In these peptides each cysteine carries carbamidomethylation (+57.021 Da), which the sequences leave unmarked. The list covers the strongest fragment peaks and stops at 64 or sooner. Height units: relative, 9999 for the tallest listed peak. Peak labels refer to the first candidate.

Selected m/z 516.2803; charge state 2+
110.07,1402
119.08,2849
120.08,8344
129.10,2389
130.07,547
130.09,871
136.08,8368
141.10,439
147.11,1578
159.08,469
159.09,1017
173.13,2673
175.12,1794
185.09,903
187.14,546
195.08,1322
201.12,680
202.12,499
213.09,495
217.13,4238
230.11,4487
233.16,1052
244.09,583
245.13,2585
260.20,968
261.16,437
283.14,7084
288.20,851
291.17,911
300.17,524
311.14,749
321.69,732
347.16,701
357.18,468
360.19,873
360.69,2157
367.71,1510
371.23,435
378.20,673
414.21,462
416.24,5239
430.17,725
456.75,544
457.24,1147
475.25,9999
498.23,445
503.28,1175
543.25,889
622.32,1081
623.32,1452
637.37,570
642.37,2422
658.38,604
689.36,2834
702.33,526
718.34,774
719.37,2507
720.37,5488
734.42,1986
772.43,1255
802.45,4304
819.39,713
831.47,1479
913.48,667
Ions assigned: 147.11 is y1 | 260.20 is y2 | 503.28 is y4 | 689.36 is y5 | 802.45 is y6 | 230.11 is b2 | 129.10 is y1-H2O | 130.09 is y1-NH3 | 371.23 is y3-H2O | 913.48 is y7-NH3 | 456.75 is y7-H2O++ | 457.24 is y7-NH3++ | 213.09 is b2-NH3 | 202.12 is a2 | 159.09 is imm. W
Top hit: TQIWNELK
Confidence: secure, 99%
Modifications: none
Theoretical neutral mass: 1030.5447 Da
Mass error: +1.3 ppm
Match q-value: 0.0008
Source protein: Peroxisomal assembly protein PEX3 (A0A0F7SUN6)
Protein positions: 262-269
Species: Phaffia rhodozyma
Precursor neutral mass: 1030.546 Da
Probably co-isolated: FYPFPSSGK, charge 2, m/z 515.26; its peaks: 291.17 is y3 | 311.14 is b2 | 378.20 is y4 | 475.25 is y5 | 622.32 is y6 | 719.37 is y7

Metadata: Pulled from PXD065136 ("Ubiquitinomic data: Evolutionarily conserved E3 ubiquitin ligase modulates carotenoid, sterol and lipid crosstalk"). The origin of the sample is Phaffia rhodozyma. Digestion: trypsin. Instrument and fragmentation method: Q Exactive HF-X, HCD.